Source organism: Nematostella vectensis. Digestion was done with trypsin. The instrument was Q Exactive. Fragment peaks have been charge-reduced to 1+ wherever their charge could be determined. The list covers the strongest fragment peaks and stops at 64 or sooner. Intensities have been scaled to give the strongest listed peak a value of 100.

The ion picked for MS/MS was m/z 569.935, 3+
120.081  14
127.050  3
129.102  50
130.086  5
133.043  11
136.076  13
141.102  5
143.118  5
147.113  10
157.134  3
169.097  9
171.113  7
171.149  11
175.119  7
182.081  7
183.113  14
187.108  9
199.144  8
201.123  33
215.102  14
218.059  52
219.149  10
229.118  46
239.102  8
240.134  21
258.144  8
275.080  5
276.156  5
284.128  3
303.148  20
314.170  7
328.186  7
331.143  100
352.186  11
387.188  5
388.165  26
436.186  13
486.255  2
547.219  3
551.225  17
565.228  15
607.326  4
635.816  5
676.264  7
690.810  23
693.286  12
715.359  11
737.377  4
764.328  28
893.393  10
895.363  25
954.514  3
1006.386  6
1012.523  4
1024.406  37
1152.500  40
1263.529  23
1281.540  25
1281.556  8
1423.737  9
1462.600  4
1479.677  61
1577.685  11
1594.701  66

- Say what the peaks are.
  129.10 = y1-H2O, 130.09 = y1-NH3, 133.04 = imm. C(cam), 147.11 = y1, 171.15 = int(VV-CO), 187.11 = int(DV-CO), 199.14 = int(VV), 201.12 = a2, 215.10 = int(DV), 229.12 = b2, 258.14 = y2-H2O, 276.16 = y2, 314.17 = int(DVV), 328.19 = b3, 331.14 = int(MAQ), 387.19 = int(EKE), 436.19 = y3, 486.26 = int(VEKE), 547.22 = y4-H2O, 565.23 = y4, 676.26 = y5-NH3, 690.81 = y11 2+, 693.29 = y5, 764.33 = y6, 895.36 = y7, 1024.41 = y8, 1152.50 = y9, 1263.53 = y10-H2O, 1281.54 = y10, 1479.68 = y12, 1577.69 = y13-NH3, 1594.70 = y13

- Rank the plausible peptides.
  IDVVEKEMAQEC[+57.0215]EK, probability 0.99

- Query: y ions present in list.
  y1, y2, y3, y4, y5, y6, y7, y8, y9, y10, y11, y12 and y13.

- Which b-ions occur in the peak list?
  b2 and b3.